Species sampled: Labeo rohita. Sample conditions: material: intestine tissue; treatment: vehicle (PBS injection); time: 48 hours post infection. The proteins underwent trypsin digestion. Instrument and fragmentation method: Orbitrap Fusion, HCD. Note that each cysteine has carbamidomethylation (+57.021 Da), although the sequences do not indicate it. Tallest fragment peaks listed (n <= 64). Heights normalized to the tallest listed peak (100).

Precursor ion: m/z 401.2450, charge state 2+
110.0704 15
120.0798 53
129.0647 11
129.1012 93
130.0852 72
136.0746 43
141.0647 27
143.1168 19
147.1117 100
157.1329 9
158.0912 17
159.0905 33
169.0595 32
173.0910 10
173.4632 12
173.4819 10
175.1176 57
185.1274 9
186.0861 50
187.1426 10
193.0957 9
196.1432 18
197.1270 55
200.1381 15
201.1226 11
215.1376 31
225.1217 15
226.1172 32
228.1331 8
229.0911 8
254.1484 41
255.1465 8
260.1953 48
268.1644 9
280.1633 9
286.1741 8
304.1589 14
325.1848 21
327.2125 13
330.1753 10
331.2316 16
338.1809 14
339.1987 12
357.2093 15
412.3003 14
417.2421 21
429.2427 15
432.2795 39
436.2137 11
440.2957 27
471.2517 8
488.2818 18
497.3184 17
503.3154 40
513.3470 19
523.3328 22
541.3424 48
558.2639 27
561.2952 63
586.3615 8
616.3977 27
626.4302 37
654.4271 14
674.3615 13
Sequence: ANLATAIK
Match confidence: 99%
Chemical formula: C35H64N10O11
Monoisotopic mass: 800.4756 Da
Backbone bonds with an ion: 6 of 7
Organism: Labeo rohita
Order not shown by the fragments: A1-N2
Marked peaks: {"y1": 147.1117, "y2": 260.1953, "y3": 331.2316, "y4": 432.2795, "y5": 503.3154, "y6": 616.3977, "b2": 186.0861, "b5": 471.2517, "y1-H2O": 129.1012, "y1-NH3": 130.0852, "y7-NH3++": 357.2093, "b2-NH3": 169.0595, "a2": 158.0912, "internal LAT-H2O": 268.1644, "internal LAT": 286.1741}